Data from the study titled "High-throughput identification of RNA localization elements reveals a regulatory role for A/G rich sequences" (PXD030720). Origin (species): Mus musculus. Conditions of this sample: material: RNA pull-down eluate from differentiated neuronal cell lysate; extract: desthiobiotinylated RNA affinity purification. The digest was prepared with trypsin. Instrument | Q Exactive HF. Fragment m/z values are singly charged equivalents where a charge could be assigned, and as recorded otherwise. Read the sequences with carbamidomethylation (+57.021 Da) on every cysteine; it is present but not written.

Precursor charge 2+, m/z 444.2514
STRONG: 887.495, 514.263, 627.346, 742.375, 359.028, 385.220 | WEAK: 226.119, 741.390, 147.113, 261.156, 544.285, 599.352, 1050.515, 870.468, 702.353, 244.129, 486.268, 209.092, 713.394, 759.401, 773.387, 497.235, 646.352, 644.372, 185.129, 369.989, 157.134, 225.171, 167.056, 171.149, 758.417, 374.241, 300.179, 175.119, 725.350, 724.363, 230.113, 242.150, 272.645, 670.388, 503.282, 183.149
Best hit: RIDEINK, 0.95
Mods: none; Precursor error: +1.1 ppm; Bond coverage: 4 of 6; Protein match: Structural maintenance of chromosomes protein 1A (Smc1a, Q9CU62); Location: 469-475; Observed mass: 886.488 Da
Ions assigned: 147.113 [y1], 244.129 [y2-NH3], 261.156 [y2], 374.241 [y3], 385.220 [b3], 486.268 [a4], 497.235 [b4-NH3], 503.282 [y4], 514.263 [b4], 599.352 [a5], 627.346 [b5], 713.394 [a6], 724.363 [b6-NH3], 741.390 [b6], 887.495 [prec]